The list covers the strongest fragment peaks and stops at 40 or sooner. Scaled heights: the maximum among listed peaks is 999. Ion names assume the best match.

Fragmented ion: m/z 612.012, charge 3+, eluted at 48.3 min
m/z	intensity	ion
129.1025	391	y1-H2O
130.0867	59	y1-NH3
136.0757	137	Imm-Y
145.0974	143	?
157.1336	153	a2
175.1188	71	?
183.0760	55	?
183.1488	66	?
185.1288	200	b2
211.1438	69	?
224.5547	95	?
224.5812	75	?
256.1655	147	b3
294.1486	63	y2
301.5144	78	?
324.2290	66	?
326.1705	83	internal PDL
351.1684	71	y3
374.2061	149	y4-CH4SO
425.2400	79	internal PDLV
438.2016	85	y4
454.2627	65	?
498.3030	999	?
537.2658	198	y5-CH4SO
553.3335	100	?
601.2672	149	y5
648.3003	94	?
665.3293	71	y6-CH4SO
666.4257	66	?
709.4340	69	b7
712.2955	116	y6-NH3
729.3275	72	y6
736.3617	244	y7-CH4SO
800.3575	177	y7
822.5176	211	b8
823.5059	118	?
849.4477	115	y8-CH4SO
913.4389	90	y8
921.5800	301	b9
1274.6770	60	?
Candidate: IAALKPDLVIAQYSGM[Oxidation]K (almost certain, 99%)
Calculated mass: 1833.0070 Da; Species: Streptomyces peucetius; Precursor neutral mass: 1833.014 Da; Stretches of unproven order: I1-A2, L4-D7, M16-K17

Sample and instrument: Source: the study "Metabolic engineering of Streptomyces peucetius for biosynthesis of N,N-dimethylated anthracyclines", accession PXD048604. The material is from Streptomyces peucetius subsp. caesius. The digest was prepared with trypsin. MS2 spectra: HCD, acquired on Q Exactive HF.